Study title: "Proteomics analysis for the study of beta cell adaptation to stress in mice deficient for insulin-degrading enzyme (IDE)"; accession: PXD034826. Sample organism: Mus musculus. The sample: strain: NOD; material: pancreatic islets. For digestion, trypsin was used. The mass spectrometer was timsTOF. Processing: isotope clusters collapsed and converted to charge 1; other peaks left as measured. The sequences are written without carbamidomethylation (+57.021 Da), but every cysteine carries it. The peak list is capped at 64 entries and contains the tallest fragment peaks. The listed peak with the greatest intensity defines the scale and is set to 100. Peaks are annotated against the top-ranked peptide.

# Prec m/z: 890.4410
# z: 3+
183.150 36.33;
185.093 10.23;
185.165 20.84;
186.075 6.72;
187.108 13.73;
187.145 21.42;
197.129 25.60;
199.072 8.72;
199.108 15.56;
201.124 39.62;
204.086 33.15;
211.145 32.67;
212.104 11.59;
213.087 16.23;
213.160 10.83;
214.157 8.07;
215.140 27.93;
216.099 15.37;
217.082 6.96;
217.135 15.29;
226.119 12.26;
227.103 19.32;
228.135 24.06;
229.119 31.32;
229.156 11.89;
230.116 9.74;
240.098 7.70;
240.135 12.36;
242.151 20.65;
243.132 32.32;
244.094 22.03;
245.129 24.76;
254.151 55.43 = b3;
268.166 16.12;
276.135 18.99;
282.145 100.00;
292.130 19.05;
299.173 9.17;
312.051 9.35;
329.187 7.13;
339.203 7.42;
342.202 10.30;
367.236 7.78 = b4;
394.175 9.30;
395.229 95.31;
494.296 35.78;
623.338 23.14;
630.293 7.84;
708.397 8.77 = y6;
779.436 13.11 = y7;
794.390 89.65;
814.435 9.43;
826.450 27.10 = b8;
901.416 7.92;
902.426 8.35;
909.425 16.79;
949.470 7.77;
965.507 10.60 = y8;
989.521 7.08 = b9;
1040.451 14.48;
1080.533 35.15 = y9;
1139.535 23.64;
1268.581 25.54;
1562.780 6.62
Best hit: VGPICSVIYQASGGSIDWAYDLGIK
Reliability: strong, 90%
Not ruled out: none close
Calculated mass: 2668.3207 Da; Precursor mass error: -7.3 ppm; Share of listed intensity explained: 12%; Backbone bonds with an ion: 8 of 24; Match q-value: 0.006; Organism: Mus musculus; Measured neutral mass: 2668.301 Da; Order not fixed by the main ion series: V1-P3, C5-I8, Q10-I16, Y20-K25